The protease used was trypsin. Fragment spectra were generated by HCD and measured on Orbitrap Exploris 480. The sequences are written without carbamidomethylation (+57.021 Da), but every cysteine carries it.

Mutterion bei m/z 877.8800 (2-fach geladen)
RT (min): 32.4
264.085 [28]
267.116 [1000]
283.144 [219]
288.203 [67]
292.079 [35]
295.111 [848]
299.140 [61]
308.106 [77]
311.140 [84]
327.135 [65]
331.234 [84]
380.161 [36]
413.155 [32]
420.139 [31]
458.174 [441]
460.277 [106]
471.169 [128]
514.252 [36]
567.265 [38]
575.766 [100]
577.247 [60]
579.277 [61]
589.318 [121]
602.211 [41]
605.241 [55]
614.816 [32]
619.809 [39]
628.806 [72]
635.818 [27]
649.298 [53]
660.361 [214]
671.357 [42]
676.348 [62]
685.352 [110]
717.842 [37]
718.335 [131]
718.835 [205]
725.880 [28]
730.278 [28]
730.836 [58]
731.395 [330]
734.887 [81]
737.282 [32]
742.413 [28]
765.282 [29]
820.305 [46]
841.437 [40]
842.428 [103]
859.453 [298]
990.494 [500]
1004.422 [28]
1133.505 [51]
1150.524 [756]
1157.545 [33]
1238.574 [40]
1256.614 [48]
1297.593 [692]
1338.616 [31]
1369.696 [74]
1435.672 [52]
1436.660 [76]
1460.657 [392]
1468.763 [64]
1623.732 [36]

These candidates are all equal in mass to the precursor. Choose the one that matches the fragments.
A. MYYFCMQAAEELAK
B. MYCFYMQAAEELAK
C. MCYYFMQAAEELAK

The answer is A, MYYFCMQAAEELAK.

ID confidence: almost certain
Ion assignments:
int(CM-CO): 264.085
a2: 267.116
int(YF-CO): 283.144
int(CM): 292.079
b2: 295.111
int(YY-CO): 299.140
int(FC): 308.106
int(YF): 311.140
int(YY): 327.135
y3: 331.234
int(CMQ): 420.139
b3: 458.174
y4: 460.277
int(YFC): 471.169
y10 2+: 575.766
a4: 577.247
y5: 589.318
int(YFCM): 602.211
b4: 605.241
y11 2+: 649.298
y6: 660.361
y12 2+: 730.836
y7: 731.395
a5: 737.282
b5: 765.282
y8-H2O: 841.437
y8-NH3: 842.428
y8: 859.453
y9: 990.494
y10-NH3: 1133.505
y10: 1150.524
y11: 1297.593
y12: 1460.657
y13: 1623.732
Likely interfering peptide: VKEAQSVNEGDVLVVLG/2 at m/z 878.48, with b7 742.413, b11 1157.545, b12 1256.614, b13 1369.696, b14 1468.763